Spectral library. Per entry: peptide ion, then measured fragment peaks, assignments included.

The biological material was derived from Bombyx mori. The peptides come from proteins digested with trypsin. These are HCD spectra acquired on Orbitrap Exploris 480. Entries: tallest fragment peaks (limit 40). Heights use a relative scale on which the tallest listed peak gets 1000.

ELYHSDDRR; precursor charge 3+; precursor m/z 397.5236
129.103  897,
130.087  265,
136.076  1000 [imm Y],
147.113  411,
165.102  375,
166.061  108,
166.115  171 [y2++],
175.119  534 [y1+],
178.087  806,
186.124  100,
197.129  181,
204.135  485,
215.139  239 [a2+],
223.628  588 [y3++],
227.103  200,
232.140  145,
235.119  195,
251.151  203,
252.134  110,
301.129  111,
319.163  110,
324.658  213 [y5++],
329.673  113,
346.151  107,
348.219  212,
357.224  136,
384.197  141,
389.201  147,
393.187  292 [y6++],
427.221  139,
455.216  207,
474.719  303 [y7++],
475.211  439,
517.272  112,
518.271  134,
574.262  245,
590.236  415,
592.278  114,
631.283  111 [y5-NH3+],
658.343  602
Match confidence: very high

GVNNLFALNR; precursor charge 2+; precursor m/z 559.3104
120.081  197 [imm F],
129.103  627 [a2+],
136.076  110,
143.082  41,
147.113  60,
157.097  150 [b2+],
158.092  42 [y1-NH3+],
175.119  207 [y1+],
184.072  58,
199.181  97,
207.113  84,
212.067  64,
227.177  45,
229.094  218 [internal-NN],
235.107  45,
271.141  64 [b3+],
272.136  86 [y2-NH3+],
289.163  114 [y2+],
325.149  52,
340.162  66,
342.178  78 [internal-NNL],
351.130  73,
368.160  51 [b4-NH3+],
402.247  136 [y3+],
436.220  54,
453.246  74,
464.217  66,
473.284  468 [y4+],
481.243  43 [b5-NH3+],
498.289  104,
603.328  44 [y5-NH3+],
617.378  58,
620.353  1000 [y5+],
733.438  263 [y6+],
734.456  60,
845.492  41,
847.480  177 [y7+],
876.500  44,
944.496  116 [y8-NH3+],
961.526  215 [y8+]
Match confidence: very high

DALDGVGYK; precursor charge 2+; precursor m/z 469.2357
99.056  311,
110.072  109,
120.081  541,
129.102  876 [y1-H2O+],
130.066  182,
130.086  314 [y1-NH3+],
132.081  109,
136.076  513 [imm Y],
141.067  141,
143.046  118,
145.097  158,
147.113  508 [y1+],
157.134  110,
159.077  1000 [a2+],
159.092  263,
169.133  170,
173.092  222,
175.119  350,
187.071  384 [b2+],
196.144  223,
244.166  157,
274.119  224,
310.177  233 [y2+],
367.199  301 [y3+],
419.242  194,
482.309  170,
508.255  103,
521.323  121,
523.289  379 [y5+],
567.271  138,
595.269  130,
604.284  178,
636.351  244,
638.316  550 [y6+],
651.345  107,
666.364  176,
668.397  112,
677.364  106,
751.401  325 [y7+],
928.464  215
Match confidence: very high

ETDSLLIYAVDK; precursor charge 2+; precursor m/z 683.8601
147.113  512 [y1+],
173.129  266,
175.119  246,
185.093  466,
195.077  425,
203.101  303 [a2+],
213.087  542 [b2-H2O+],
215.140  270,
227.177  245,
230.078  229,
231.116  454,
235.108  241,
243.135  267,
248.140  318,
262.141  632 [y2+],
303.214  295,
326.172  503,
348.193  314 [internal-IYA],
361.209  396 [y3+],
397.136  657,
415.147  560 [b4-H2O+],
425.241  375,
432.247  531 [y4+],
439.257  421,
461.278  231 [internal-LIYA],
488.177  415,
510.225  285,
510.338  295,
538.328  334,
562.294  309,
571.349  484,
595.310  861 [y5+],
633.333  645,
708.396  727 [y6+],
748.361  974,
800.355  286,
821.480  882 [y7+],
847.430  1000,
960.515  322,
1118.584  588
Match confidence: very high

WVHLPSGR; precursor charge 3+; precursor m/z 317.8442
110.072  472 [imm H],
120.081  222,
128.107  544,
129.102  305,
130.066  71,
130.087  132,
132.081  365,
136.076  158,
147.113  315,
158.093  76 [y1-NH3+],
159.092  337 [imm W],
166.062  112,
170.060  549,
175.119  180 [y1+],
189.600  81,
203.598  62,
208.617  282 [y4++],
220.108  63,
222.103  90,
223.156  97,
232.141  76 [y2+],
234.146  136,
235.146  152,
237.135  248,
251.151  94,
260.197  113,
292.141  76,
333.689  90 [y6++],
346.181  66,
350.220  68 [internal-VHL],
378.193  202,
398.213  67 [y4-H2O+],
399.199  89 [y4-NH3+],
402.212  81,
406.188  286,
416.226  1000 [y4+],
423.216  198 [b3+],
478.278  112,
529.311  269 [y5+],
536.346  94
Match confidence: very high

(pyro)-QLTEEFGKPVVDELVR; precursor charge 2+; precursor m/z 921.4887
159.092  23,
175.120  152 [y1+],
186.124  125 [internal-GK],
197.129  32 [a2+],
213.088  59 [internal-TE-H2O],
231.097  111 [internal-TE],
259.093  125 [internal-EE],
308.163  55 [b3-H2O+],
326.172  152 [b3+],
333.193  87 [internal-FGK],
340.142  26,
342.132  45 [internal-TEE-H2O],
358.152  56,
360.140  154 [internal-TEE],
387.272  39 [y3+],
427.222  51 [a4+],
429.188  46,
437.204  148 [b4-H2O+],
455.215  155 [b4+],
463.770  24 [y8++],
516.316  138 [y4+],
527.818  25 [y9++],
566.246  57 [b5-H2O+],
584.258  149 [b5+],
629.865  38 [y11++],
631.345  54 [y5+],
730.413  59 [y6+],
829.486  29 [y7+],
904.449  31,
912.480  26 [parent-H2O++],
912.984  33 [parent-NH3++],
926.534  1000 [y8+],
1054.636  66 [y9+],
1111.653  283 [y10+],
1201.576  33,
1258.720  141 [y11+],
1314.661  55,
1387.754  52 [y12+],
1413.724  37,
1484.759  32
Match confidence: very high